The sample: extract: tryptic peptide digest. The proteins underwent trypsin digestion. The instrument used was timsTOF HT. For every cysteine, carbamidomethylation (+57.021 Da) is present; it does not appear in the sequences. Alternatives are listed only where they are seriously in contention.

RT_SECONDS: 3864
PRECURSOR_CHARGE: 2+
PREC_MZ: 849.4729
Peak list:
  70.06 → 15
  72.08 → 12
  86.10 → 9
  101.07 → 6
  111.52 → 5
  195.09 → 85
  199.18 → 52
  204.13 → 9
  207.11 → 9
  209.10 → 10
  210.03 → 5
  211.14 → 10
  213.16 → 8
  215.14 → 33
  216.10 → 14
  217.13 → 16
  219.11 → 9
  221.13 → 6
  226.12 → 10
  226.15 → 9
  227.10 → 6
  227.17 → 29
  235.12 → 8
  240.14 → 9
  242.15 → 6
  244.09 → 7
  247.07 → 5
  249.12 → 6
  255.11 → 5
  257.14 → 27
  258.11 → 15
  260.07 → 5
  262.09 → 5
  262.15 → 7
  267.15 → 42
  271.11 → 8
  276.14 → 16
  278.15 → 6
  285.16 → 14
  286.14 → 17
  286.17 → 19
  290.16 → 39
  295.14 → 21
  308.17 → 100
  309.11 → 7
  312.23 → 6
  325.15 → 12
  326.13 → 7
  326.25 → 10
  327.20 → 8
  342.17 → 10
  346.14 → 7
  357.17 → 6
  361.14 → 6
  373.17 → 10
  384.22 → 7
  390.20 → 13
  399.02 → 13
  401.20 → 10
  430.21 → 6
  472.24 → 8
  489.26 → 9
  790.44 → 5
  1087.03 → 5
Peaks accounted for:
ion	m/z
y3	390.20
y4	489.26
b2	195.09
b3	308.17
y3-NH3	373.17
y4-NH3	472.24
b3-H2O	290.16
int. GQV	285.16
int. VLL	326.25
int. LVN	327.20
immonium P	70.06
immonium V	72.08
immonium L/I	86.10
immonium Q	101.07
Proposed peptides:
* HGLPFFGQVLLVNEK (confidence 0.90)
Precursor mass error: +0.7 ppm; Intensity explained: 37%; Source protein: Pregnancy zone protein-like (PZP, A0ABI7YCX2); Position in protein: 359-373; Organism: Felis catus; Observed mass: 1696.931 Da